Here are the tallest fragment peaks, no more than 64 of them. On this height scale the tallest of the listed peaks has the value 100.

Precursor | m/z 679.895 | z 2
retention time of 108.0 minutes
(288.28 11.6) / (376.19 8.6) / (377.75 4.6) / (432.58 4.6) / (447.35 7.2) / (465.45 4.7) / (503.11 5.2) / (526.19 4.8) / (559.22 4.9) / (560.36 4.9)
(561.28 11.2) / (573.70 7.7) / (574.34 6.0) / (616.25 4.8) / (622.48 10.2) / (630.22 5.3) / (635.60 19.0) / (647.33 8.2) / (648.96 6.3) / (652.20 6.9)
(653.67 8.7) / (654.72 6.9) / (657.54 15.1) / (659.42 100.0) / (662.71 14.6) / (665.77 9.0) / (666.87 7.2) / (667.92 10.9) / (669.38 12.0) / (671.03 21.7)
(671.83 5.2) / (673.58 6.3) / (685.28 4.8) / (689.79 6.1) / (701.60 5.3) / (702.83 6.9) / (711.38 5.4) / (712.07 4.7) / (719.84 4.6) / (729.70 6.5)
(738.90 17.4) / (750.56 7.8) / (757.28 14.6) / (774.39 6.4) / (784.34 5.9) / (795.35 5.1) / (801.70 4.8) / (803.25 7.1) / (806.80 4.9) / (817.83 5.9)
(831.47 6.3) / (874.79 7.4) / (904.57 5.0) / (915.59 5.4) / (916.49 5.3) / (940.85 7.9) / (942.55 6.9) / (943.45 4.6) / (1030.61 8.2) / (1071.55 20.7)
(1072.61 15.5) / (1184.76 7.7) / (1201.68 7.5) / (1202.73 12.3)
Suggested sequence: (+229.16)-VNLEVTGEIR [near certain, 99%]
PTMs: a TMT 6/10/11-plex tag on the N-terminus; Molecular formula: C56[13C]4H104N15[15N]O19; Calculated mass: 1357.7768 Da; Explained intensity: 18%; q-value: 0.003; Protein match: Arrestin domain-containing protein 3 (ARRDC3, Q96B67)
Peak assignments:
y2: 288.28
a4 or y6-NH3: 657.54
p-H2O++: 671.03
b7: 942.55
b7 isotope: 943.45
y9: 1030.61
b8: 1071.55
b8 isotope: 1072.61
b9: 1184.76

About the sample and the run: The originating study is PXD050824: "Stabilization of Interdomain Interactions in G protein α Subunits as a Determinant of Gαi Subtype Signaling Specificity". The sample comes from Homo sapiens. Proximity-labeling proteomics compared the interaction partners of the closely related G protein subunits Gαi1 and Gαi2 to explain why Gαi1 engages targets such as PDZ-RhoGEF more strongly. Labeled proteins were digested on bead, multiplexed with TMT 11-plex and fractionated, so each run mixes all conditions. For digestion, trypsin was used. The measurements used Orbitrap Fusion as the mass spectrometer and CID for fragmentation. Fragment masses are of low resolution, good to about 0.5 m/z.